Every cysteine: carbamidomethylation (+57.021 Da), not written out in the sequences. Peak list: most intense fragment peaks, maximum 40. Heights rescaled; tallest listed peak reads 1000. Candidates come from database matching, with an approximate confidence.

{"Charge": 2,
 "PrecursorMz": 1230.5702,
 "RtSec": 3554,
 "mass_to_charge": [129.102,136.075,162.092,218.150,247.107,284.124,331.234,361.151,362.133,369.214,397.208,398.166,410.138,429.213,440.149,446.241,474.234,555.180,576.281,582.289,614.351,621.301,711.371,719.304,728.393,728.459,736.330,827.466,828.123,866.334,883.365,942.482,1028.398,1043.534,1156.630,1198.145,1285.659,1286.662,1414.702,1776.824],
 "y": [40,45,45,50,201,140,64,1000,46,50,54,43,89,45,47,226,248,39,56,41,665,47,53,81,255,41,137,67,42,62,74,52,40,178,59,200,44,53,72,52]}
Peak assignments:
mz,ion
129.102,y1-H2O
136.075,imm. Y
162.092,a1
218.150,y2
247.107,b2
284.124,int PGE
331.234,y3
361.151,b3
397.208,int PGEL
398.166,int NPGE
410.138,int FDM(ox)
440.149,int M(ox)YE
446.241,a4
474.234,b4
614.351,y6
621.301,b5
711.371,y7-NH3
719.304,b6-NH3
728.393,y7
736.330,b6
827.466,y8
866.334,b7-NH3
883.365,b7
942.482,y9
1043.534,y10
1156.630,y11
1285.659,y12
1286.662,y12 M+1
1414.702,y13
Matches:
1) (+26)-YGNLFDM(ox)YEEITDVNPGELAK, high
Mods: an acetaldehyde adduct on the N-terminus and oxidation on M7; Monoisotopic mass: 2459.1203 Da; Intensity explained: 87%; Bond coverage: 16 of 20; Organism: Prevotella intermedia; Measured neutral mass: 2459.126 Da

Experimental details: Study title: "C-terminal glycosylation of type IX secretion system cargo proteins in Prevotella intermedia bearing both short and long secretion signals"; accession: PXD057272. The sample was taken from Prevotella intermedia ATCC 25611 = DSM 20706. Sample details: strain: ATCC 25611; medium: brain-heart infusion and tryptic soy broth with hemin, vitamin K and cysteine; time: 24 h growth. The enzyme used for digestion was trypsin. For these measurements the instrument was Orbitrap Fusion Lumos.